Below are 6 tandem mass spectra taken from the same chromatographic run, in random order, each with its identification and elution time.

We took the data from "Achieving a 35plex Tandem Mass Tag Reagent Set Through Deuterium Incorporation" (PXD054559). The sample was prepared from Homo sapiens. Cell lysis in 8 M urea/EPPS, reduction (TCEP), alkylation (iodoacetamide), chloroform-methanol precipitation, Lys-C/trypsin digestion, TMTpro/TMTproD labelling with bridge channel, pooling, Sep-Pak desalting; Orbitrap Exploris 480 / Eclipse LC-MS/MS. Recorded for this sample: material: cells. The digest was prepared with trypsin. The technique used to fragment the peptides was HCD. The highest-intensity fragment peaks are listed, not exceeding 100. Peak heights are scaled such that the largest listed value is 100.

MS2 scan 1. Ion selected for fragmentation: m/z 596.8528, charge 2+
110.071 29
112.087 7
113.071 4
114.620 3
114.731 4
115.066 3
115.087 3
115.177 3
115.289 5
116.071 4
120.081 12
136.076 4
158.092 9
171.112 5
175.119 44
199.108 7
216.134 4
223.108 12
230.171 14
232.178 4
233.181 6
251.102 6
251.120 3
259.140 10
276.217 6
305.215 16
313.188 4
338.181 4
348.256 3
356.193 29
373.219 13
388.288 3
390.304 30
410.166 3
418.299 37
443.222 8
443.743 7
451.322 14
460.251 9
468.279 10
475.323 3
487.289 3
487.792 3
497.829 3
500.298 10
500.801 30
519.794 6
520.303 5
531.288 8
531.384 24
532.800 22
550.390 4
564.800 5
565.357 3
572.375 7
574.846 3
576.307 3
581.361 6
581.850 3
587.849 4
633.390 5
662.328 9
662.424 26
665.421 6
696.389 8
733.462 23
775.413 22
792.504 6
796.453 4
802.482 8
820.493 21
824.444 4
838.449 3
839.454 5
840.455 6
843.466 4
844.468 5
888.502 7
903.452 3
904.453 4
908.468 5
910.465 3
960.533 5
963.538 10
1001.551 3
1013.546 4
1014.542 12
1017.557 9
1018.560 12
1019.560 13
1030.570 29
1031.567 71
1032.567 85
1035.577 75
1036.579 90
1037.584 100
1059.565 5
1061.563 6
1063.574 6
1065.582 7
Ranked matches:
1. [TMTpro]-LLMASPTR (90%)
Fragment matches:
175.119	y1
418.299	b1
390.304	a1
356.193	y3-NH3
662.424	b3
531.384	b2
733.462	b4
775.413	y7
820.493	b5
305.215	intact tag
373.219	y3
259.140	y2-NH3
158.092	y1-NH3
662.328	y6
460.251	y4
802.482	b5-H2O
531.288	y5
443.222	y4-NH3
112.087	immonium R-NH3
587.849	prec-H2O++
RT: 40.4 min

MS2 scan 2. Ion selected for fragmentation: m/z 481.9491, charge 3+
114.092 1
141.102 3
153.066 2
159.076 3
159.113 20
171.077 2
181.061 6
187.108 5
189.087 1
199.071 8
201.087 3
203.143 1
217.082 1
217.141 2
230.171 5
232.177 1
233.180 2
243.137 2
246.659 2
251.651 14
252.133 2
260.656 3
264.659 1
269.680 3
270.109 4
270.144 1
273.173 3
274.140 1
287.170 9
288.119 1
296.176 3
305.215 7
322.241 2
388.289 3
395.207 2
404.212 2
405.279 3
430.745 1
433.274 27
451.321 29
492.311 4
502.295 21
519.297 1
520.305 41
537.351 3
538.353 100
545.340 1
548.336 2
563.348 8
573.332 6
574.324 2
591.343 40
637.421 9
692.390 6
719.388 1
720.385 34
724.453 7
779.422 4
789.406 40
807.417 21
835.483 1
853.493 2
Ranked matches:
1. [TMTpro]-QSAESVSK[TMTpro] (99%)
Fragment matches:
538.353	y2
520.305	b2
591.343	b3
789.406	b5-H2O
720.385	b4
451.321	y1
433.274	b1
502.295	b2-H2O
807.417	b5
159.113	internal SV-CO
637.421	y3
199.071	internal ES-H2O
563.348	a3
305.215	intact tag
724.453	y4
692.390	a4
573.332	b3-H2O
187.108	internal SV
779.422	a5
270.109	internal SAE-H2O
492.311	a2
405.279	a1
201.087	internal AE
159.076	internal SA
269.680	y2++
853.493	y5
835.483	y5-H2O
217.082	internal ES
288.119	internal SAE
189.087	internal ES-CO
274.140	internal SVS
RT: 14.7 min

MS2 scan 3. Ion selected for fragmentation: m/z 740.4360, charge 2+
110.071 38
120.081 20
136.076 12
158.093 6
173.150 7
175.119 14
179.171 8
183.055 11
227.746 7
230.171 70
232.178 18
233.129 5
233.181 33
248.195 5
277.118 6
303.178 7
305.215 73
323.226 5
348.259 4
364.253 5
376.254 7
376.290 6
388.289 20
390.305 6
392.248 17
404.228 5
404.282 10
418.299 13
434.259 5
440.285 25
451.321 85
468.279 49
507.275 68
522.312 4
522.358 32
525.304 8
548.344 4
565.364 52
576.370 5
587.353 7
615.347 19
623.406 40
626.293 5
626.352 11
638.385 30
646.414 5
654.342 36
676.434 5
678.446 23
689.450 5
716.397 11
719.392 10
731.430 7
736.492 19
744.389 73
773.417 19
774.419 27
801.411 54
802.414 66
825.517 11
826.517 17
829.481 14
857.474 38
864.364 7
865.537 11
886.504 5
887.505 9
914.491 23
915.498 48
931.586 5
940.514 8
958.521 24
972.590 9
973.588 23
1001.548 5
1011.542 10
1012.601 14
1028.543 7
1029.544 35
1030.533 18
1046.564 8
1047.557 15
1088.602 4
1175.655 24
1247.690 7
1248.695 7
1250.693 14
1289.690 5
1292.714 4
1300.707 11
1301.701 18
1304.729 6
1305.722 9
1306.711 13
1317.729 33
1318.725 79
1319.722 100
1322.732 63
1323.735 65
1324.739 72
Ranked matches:
1. [TMTpro]-YFEITAK[TMTpro] (90%)
Fragment matches:
451.321	y1
744.389	b3
305.215	intact tag
468.279	b1
623.406	y3
857.474	b4
522.358	y2
440.285	a1
958.521	b5
120.081	immonium F
615.347	b2
736.492	y4
829.481	a4
1012.601	y6
136.076	immonium Y
716.397	a3
865.537	y5
1011.542	b6-H2O
940.514	b5-H2O
731.430	prec-H2O++
587.353	a2
RT: 55.5 min

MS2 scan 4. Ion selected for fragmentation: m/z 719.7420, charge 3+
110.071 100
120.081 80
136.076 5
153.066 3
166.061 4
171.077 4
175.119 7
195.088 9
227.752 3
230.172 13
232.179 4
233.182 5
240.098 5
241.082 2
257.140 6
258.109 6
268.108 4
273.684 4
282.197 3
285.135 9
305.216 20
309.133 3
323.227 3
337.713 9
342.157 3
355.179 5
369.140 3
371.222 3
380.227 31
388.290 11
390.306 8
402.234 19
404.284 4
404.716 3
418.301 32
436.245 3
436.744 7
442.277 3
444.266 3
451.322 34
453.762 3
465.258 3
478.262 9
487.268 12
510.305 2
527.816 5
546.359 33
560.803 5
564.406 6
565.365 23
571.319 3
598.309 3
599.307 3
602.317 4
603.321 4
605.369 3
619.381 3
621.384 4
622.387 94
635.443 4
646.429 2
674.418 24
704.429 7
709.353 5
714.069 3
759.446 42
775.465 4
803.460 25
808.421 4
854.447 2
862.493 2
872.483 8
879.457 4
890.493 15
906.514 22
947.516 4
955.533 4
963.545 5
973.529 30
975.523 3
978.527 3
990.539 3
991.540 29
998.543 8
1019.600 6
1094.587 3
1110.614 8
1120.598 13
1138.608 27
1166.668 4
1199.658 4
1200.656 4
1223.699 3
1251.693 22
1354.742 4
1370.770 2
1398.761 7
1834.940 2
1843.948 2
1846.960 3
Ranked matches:
1. [TMTpro]-LQQESTFLFHGNK[TMTpro] (90%)
Fragment matches:
110.071	immonium H
622.387	y3
120.081	immonium F
759.446	y4
451.322	y1
546.359	b2
418.301	b1
380.227	y4++
973.529	b6-H2O
991.540	b6
1138.608	b7
803.460	b4
674.418	b3
565.365	y2
1251.693	b8
906.514	y5
305.216	intact tag
890.493	b5
1120.598	b7-H2O
285.135	internal FH
195.088	internal HG
1110.614	a7
390.306	a1
872.483	b5-H2O
1398.761	b9
258.109	internal QE
1019.600	y6
257.140	internal FH-CO
240.098	internal QE-H2O
963.545	a6
1166.668	y7
1354.742	y9
775.465	a4
453.762	y5++
309.133	internal HGN
1223.699	a8
342.157	internal FHG
714.069	prec-NH3+++
510.305	y6++
646.429	a3
1370.770	a9
862.493	a5
RT: 56.6 min

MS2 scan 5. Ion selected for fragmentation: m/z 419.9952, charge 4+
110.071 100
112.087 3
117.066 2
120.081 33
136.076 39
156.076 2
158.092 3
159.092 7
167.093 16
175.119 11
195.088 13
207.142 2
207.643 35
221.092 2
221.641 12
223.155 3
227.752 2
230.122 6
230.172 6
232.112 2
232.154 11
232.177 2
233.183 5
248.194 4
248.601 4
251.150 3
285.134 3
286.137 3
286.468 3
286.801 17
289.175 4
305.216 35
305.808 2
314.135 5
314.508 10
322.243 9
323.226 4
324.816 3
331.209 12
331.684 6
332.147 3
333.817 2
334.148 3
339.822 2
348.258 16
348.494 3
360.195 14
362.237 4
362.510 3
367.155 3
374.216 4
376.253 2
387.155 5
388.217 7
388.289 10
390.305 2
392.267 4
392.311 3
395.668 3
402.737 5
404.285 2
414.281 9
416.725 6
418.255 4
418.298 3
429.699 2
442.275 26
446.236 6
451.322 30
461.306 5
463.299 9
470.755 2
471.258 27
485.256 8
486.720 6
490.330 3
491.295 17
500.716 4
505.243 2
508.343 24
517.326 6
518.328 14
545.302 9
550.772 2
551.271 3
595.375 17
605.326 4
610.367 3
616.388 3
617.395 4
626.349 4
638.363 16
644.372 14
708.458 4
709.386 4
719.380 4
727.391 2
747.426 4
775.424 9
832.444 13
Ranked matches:
1. [TMTpro]-WFHGHLSGK[TMTpro] (99%)
Fragment matches:
110.071	immonium H
305.216	intact tag
120.081	immonium F
451.322	y1
508.343	y2
595.375	y3
491.295	b1
638.363	b2
832.444	b4
775.424	b3
463.299	a1
485.256	b5++
388.217	b3++
159.092	immonium W
416.725	b4++
708.458	y4
747.426	a3
610.367	a2
490.330	y2-H2O
332.147	internal HGH
RT: 32.3 min

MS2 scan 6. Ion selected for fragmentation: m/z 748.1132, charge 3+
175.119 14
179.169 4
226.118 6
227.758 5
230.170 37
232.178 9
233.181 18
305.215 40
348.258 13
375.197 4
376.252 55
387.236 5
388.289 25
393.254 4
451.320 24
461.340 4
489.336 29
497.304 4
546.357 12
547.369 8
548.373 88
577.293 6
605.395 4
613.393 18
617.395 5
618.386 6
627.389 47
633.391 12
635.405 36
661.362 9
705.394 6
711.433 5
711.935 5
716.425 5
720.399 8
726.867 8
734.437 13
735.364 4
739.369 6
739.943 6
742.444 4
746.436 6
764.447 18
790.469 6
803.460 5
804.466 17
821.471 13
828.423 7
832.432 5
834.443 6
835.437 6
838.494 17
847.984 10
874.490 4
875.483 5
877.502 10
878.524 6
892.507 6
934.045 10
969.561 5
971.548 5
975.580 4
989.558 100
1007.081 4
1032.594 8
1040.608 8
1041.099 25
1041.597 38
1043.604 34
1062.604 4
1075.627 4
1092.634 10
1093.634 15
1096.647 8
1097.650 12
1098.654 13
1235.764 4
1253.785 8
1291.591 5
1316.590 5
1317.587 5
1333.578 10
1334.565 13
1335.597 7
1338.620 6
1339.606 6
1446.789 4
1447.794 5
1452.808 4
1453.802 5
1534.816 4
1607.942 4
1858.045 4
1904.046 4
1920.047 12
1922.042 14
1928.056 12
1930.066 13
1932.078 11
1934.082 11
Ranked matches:
1. [TMTpro]-AIGSTSK[TMTpro]PQESPK[TMTpro] (99%)
Fragment matches:
989.558	y6
548.373	y2
376.252	b1
627.389	b7++
305.215	intact tag
635.405	y3
489.336	b2
451.320	y1
764.447	y4
804.466	b10++
348.258	a1
821.471	b6
734.437	b5
633.391	b4
546.357	b3
877.502	y11++
934.045	y12++
847.984	b11++
226.118	internal PQ
892.507	y5
746.436	y4-H2O
739.943	b9++
711.935	y7++ isotope
971.548	y6-H2O
803.460	b6-H2O
711.433	y7++
716.425	b5-H2O
875.483	y5-NH3
617.395	y3-H2O
605.395	a4
461.340	a2
874.490	y5-H2O
742.444	prec-NH3+++
1235.764	b7-H2O
RT: 24.1 min